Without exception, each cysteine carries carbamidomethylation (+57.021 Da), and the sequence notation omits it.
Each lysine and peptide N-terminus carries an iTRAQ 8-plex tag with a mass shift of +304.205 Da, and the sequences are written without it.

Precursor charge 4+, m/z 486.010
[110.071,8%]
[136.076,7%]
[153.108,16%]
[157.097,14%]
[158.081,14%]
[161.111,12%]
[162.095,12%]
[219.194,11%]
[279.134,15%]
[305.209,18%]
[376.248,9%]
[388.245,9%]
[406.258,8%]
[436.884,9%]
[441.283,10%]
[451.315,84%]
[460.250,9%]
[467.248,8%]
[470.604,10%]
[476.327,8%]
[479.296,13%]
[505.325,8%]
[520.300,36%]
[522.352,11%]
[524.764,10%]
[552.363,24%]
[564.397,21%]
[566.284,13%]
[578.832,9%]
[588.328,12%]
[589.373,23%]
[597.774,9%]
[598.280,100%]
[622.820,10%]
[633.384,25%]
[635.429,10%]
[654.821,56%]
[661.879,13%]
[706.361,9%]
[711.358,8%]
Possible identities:
  TNLLM(ox)DSHEEK (secure)
Elemental formula: C68[13C]14H137N21[15N]2O28S
Explained intensity: 55%
Protein match: Coatomer subunit delta (PTTT1_LOCUS35330, A0A8J9X741)
Position in protein: 134-144
Organism: Phaeodactylum tricornutum
Measured neutral mass: 1940.011 Da
Order not shown by the fragments: S7-E10
Peak annotations: y1 at 451.315, y5++ at 467.248, y6++ at 524.764, y7++ at 598.280, y8++ at 654.821, y8+++ at 436.884, y9++ at 711.358, b1 at 406.258, b2 at 520.300, b3 at 633.384, y7-CH4SO++ at 566.284, y8-CH4SO++ at 622.820, imm. H at 110.071, tag ion at 305.209

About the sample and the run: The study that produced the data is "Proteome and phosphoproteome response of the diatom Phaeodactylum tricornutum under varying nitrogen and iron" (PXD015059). This sample is of Phaeodactylum tricornutum origin. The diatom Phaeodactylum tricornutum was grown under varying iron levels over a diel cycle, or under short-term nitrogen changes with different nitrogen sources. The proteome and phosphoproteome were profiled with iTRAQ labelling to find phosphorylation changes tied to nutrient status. Enzymatic digestion was performed using trypsin. Spectrometer: LTQ Orbitrap Velos.